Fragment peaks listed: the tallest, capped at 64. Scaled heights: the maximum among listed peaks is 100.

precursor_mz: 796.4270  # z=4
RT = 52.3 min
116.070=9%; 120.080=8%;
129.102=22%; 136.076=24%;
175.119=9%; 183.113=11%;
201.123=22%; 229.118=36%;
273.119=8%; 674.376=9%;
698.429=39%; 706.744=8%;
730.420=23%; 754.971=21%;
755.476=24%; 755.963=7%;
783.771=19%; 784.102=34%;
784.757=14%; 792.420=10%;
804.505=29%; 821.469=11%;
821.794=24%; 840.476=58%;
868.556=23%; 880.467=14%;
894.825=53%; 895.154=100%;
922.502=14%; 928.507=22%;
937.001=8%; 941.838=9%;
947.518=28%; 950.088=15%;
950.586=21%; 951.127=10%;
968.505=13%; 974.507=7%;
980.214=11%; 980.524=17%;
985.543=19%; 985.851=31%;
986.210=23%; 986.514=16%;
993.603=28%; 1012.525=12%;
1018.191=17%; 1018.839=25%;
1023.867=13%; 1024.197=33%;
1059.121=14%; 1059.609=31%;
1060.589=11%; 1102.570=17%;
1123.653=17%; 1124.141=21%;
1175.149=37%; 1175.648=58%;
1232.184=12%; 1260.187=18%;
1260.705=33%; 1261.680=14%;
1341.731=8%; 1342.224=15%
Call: IDNGTYGICEMSYKVIPILRLEAIPFAR [very strong]
PTMs: none | Theoretical neutral mass: 3181.6668 Da | Bond coverage: 17 of 27 | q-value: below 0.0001 | From protein: Transcriptional regulator, TraR/DksA family (Amuc_0096, B2ULP7) | Protein's organism: Akkermansia muciniphila
What each peak is:
175.119	y1
698.429	y12++
754.971	y13++
804.505	y14++
868.556	y15++
950.088	y16++
993.603	y17++
1059.121	y18++
1123.653	y19++
1175.149	y20++
783.771	y20+++
821.469	y21+++
1260.187	y22++
840.476	y22+++
1341.731	y23++
894.825	y23+++
928.507	y24+++
947.518	y25+++
985.543	y26+++
1023.867	y27+++
229.118	b2
201.123	a2
273.119	int. NGT
120.080	imm. F
136.076	imm. Y
755.476	y13++ M+1
784.102	y20+++ M+1
895.154	y23+++ M+1
950.586	y16++ M+1
1024.197	y27+++ M+1
1175.648	y20++ M+1
1342.224	y23++ M+1

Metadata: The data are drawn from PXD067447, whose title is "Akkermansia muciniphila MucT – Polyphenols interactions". The biological source of the sample is Akkermansia muciniphila ATCC BAA-835. Cell pellets lysed by sonication in Tris buffer, proteins reduced, alkylated and trypsin digested; peptides analysed by nanoLC-MS/MS on an nLC1000 with an Orbitrap Exploris 480. Recorded for this sample: strain: MucT (ATCC BAA-835); material: cells; medium: basal medium; treatment: vehicle control; time: 21 h. Peptides were produced with trypsin as the protease. Spectra were recorded on Orbitrap Exploris 480 using HCD fragmentation.